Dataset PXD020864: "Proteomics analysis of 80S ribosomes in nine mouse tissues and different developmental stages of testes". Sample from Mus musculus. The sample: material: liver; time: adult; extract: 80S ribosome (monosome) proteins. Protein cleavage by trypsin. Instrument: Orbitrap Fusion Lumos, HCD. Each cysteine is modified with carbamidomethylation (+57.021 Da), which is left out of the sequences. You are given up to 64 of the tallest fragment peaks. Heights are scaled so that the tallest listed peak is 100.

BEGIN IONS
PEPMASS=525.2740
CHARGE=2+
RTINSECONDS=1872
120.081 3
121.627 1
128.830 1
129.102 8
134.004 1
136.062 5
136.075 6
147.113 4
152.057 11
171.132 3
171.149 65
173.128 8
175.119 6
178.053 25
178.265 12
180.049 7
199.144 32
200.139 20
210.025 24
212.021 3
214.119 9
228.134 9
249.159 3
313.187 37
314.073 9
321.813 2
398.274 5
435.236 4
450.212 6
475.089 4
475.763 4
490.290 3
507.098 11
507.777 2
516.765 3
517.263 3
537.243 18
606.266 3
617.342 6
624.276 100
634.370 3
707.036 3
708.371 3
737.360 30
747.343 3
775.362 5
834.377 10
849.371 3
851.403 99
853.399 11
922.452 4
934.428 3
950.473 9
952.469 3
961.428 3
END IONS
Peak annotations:
- 624.276: y6
- 851.403: y8
- 171.149: a2
- 313.187: b3
- 199.144: b2
- 737.360: y7
- 200.139: internal NI-CO
- 537.243: y5
- 834.377: y8-NH3
- 228.134: internal NI
- 214.119: internal VN
- 950.473: y9
- 175.119: y1
- 450.212: y4
- 517.263: prec-NH3++ isotope
- 606.266: y6-H2O
- 516.765: prec-NH3++
Assignment: VVNISSSMGR, probability 0.99
Share of listed intensity explained: 67%; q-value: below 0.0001; From protein: Retinol dehydrogenase 7 (Rdh7, O88451); Residues whose order the peaks leave open: S7-G9